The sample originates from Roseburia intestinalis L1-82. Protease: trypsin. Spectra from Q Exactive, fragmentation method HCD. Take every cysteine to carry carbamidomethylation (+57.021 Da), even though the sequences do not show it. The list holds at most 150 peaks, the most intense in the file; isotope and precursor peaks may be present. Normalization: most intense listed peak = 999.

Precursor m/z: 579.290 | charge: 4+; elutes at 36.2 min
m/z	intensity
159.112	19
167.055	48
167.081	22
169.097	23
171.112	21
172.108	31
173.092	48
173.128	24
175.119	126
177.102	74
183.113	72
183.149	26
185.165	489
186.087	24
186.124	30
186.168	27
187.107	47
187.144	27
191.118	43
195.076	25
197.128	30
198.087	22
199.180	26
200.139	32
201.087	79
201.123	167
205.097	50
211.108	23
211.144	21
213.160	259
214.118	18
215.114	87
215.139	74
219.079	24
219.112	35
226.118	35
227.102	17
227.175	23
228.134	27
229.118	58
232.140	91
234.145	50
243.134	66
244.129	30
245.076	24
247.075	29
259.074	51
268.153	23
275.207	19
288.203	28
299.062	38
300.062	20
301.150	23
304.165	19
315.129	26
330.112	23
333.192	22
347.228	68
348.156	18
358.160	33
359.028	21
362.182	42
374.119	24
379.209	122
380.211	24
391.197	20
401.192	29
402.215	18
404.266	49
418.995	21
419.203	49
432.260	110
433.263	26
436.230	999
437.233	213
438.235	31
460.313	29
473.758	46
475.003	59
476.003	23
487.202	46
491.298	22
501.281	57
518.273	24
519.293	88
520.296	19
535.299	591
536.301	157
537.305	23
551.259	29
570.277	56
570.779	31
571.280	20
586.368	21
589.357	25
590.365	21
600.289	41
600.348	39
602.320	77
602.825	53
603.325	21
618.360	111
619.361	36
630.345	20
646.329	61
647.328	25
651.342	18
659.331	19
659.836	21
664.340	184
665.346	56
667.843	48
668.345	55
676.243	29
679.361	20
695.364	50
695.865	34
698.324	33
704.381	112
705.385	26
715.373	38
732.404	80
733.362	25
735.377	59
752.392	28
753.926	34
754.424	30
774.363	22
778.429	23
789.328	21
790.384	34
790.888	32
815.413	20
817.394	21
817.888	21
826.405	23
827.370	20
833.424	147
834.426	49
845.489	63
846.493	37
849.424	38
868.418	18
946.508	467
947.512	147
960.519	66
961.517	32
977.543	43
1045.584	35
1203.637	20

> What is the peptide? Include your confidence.
KGFVSVNIDKDMMNAEVGFGR (near certain)

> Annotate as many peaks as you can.
y4 (436.230) | y5 (535.299) | y4+i (437.233) | y6 (664.340) | int ID-28 (201.123) | y5+i (536.301) | y1 (175.119) | y3 (379.209) | b6 (618.360) | b4 (432.260) | y2 (232.140) | b5 (519.293) | y2-17 (215.114) | b7 (732.404) | int AE (201.087) | b11^2 (602.320) | int GF-28 (177.102) | b9 (960.519) | b8 (845.489) | y6-18 (646.329) | y7 (735.377) | int ID (229.118) | b5-18 (501.281) | y6+i (665.346) | b12^2+i (668.345) | b11^2+i (602.825) | int GF (205.097) | a4 (404.266) | y4-17 (419.203) | int AE-28 (173.092) | b12^2 (667.843) | int VS (187.107) | y3-17 (362.182) | b6-18 (600.348) | y8 (849.424) | b7-17 (715.373) | b8+i (846.493) | b6+i (619.361) | b14^2 (790.384) | b9+i (961.517) | int NI-28 (200.139) | b14^2+i (790.888) | y4+2i (438.235) | int DK (244.129) | b2 (186.124) | int DM (247.075) | int NI (228.134) | int NAE (315.129) | b4+i (433.263) | b13^2 (733.362) | y6-18+i (647.328) | y3+i (380.211) | y5-17 (518.273) | int DM-28 (219.079) | int NA (186.087) | y5^2 (268.153) | y5+2i (537.305) | int SVN (301.150) | b2-17 (169.097) | b3 (333.192) | a5 (491.298) | b11^2+2i (603.325) | b15-17^2 (817.394) | a6 (590.365) | b12-17^2+i (659.836) | int GFVS (391.197) | b11 (1203.637) | int GFV (304.165) | b12-17^2 (659.331) | b5+i (520.296) | int VS-28 (159.112) | int VN (214.118)
Likely interfering peptide: LVLEDEILSK, 2+, precursor 579.84. Ions: b2 (213.160) | y2 (234.145) | y3 (347.228) | y4 (460.313) | y5 (589.357) | y6 (704.381) | y7 (833.424) | y8 (946.508) | y9 (1045.584)